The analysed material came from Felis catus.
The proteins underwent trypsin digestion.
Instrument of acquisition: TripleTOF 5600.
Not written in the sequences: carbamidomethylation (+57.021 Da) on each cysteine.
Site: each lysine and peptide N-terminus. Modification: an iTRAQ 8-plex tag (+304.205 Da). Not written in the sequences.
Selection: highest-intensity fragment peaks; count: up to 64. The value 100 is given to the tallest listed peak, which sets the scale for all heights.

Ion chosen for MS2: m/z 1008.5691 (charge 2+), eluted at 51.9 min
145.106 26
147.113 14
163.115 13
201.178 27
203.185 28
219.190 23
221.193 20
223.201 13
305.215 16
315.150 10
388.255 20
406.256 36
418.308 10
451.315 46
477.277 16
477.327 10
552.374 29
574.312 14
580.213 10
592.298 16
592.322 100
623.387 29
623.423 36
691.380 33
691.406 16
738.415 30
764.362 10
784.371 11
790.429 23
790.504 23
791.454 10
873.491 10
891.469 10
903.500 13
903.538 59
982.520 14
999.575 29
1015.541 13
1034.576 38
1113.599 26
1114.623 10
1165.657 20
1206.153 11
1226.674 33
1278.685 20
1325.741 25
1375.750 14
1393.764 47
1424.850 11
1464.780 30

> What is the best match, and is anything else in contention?
TADVVIMMLDATK [99%]

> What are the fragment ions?
451.315 = y1, 552.374 = y2, 1113.599 = y7, 1226.674 = y8, 1325.741 = y9, 406.256 = b1, 592.322 = b3, 691.380 = b4, 903.538 = b6, 1034.576 = b7, 1393.764 = b10, 1464.780 = b11, 574.312 = b3-H2O, 1375.750 = b10-H2O, 999.575 = precursor-H2O^2+

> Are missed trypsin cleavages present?
The peptide contains none.

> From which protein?
OBG-type G domain-containing protein (DRG2, A0ABI8A7S1), residues 139 to 151.

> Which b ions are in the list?
b1, b3, b4, b6, b7, b10 and b11.